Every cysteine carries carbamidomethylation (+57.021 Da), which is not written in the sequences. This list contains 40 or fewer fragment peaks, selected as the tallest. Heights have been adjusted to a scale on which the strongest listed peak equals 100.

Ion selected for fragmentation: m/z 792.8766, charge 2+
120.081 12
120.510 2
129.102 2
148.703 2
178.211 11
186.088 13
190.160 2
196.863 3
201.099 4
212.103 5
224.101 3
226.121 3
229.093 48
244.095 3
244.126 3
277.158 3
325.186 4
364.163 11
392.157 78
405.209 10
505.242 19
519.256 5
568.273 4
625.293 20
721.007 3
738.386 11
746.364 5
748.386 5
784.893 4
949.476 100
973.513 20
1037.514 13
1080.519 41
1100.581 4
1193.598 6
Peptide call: [Carbamyl]-GQYLMPNIGYGSNK, probability 90%
PTMs: carbamylation on the N-terminus
Chemical formula: C69H105N19O22S
Monoisotopic mass: 1583.7402 Da
Mass error: -1.0 ppm
Intensity explained: 76%
Bonds covered: 8 of 13
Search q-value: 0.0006
Observed mass: 1583.739 Da
Order not fixed by the main ion series: G1-Q2, P6-N7, G11-K14
Identified fragments: 405.209 [y4]; 568.273 [y5]; 625.293 [y6]; 738.386 [y7]; 949.476 [y9]; 1080.519 [y10]; 1193.598 [y11]; 229.093 [b2]; 392.157 [b3]; 505.242 [b4]; 129.102 [y1-H2O]; 244.126 [y2-NH3]; 201.099 [a2]; 364.163 [a3]; 212.103 [PN internal]; 325.186 [PNI internal]

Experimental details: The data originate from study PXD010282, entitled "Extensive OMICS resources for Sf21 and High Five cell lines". Species in the dataset: Spodoptera frugiperda and Trichoplusia ni. The protease here was trypsin. Multiply charged fragments may be listed at their singly charged m/z, since the data were charge-deconvoluted.